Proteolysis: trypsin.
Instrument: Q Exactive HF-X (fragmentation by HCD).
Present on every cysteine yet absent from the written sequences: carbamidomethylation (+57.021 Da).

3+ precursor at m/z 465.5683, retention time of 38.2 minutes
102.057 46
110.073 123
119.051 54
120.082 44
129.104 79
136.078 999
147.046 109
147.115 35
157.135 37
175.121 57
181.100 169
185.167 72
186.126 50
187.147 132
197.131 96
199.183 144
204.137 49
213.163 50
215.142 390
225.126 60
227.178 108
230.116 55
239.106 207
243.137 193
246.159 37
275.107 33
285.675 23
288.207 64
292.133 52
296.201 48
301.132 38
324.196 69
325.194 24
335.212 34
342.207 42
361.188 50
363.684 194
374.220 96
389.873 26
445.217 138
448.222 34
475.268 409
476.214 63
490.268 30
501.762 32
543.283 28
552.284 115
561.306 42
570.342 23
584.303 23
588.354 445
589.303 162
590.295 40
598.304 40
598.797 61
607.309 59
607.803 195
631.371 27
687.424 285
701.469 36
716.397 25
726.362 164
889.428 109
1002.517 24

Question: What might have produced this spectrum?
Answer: YQTLYHLDRGE (prob. 99%)

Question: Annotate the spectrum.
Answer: 136.078 -> immonium Y, 607.803 -> y10-NH3++, 363.684 -> y6++, 181.100 -> y3++, 726.362 -> y6, 589.303 -> y5, 445.217 -> y7++, 110.073 -> immonium H, 552.284 -> y9++, 889.428 -> y7, 476.214 -> y4, 607.309 -> y10-H2O++, 292.133 -> b2, 361.188 -> y3, 102.057 -> immonium E, 275.107 -> b2-NH3, 501.762 -> y8++, 543.283 -> y9-H2O++, 1002.517 -> y8